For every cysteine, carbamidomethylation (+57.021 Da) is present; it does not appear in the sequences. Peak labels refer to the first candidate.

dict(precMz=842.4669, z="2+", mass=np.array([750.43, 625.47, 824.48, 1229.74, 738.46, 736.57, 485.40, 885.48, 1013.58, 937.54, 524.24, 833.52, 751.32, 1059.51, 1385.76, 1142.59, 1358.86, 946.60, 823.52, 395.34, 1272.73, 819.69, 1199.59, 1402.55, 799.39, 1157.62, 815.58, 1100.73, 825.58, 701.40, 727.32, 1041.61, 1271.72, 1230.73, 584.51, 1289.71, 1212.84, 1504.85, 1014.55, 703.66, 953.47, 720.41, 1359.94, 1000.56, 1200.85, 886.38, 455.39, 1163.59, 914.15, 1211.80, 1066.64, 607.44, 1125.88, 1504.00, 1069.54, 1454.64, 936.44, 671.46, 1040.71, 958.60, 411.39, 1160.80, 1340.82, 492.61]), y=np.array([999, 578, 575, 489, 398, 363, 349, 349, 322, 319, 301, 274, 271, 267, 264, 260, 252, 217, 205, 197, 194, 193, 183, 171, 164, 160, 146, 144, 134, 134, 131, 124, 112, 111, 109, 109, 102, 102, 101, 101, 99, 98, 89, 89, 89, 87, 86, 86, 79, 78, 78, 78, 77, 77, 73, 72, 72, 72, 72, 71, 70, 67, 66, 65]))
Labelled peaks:
- y3+, 395.34
- y4+, 524.24
- y5+, 625.47
- y6+, 738.46
- y7+, 885.48
- y8+, 1013.58
- y9+, 1142.59
- y10+, 1229.74
- y11+, 1358.86
- y12++, 736.57
- b4+, 455.39
- b6+, 671.46
- b7+, 799.39
- b8+, 946.60
- b9+, 1059.51
- b10+, 1160.80
- b11+, 1289.71
- b13+, 1504.00
- y5-H2O+, 607.44
- y6-H2O+, 720.41
- y10-H2O+, 1211.80
- y11-H2O+, 1340.82
- y12-NH3+, 1454.64
- b9-H2O+, 1041.61
- b11-H2O+, 1271.72
- b11-NH3+, 1272.73
- b12-NH3+, 1385.76
- precursor-H2O++, 833.52
- y7+ M+1, 886.38
- y8+ M+1, 1014.55
- y10+ M+1, 1230.73
- y11+ M+1, 1359.94
Peptide candidates: {"VLLESEQFLTELTR(+6.02)": 0.99}
PTMs: a heavy SILAC label on R14
Molecular formula: C69[13C]6H124N18O25
Monoisotopic mass: 1682.9186 Da
Error: +0.4 ppm
Matched intensity: 53%
Bonds covered: 11 of 13
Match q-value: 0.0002
Protein match: Signal recognition particle 14 kDa protein (SRP14, P37108)
Order not fixed by the main ion series: V1-L2, L12-T13

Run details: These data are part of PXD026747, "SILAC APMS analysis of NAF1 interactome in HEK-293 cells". The biological source of the sample is Homo sapiens. Recorded for this sample: strain: Flp-In T-REx 293; material: cells; time: 3 h induction. Cleavage enzyme: trypsin. The instrument was LTQ Orbitrap Elite. Fragment masses are of low resolution, good to about 0.5 m/z.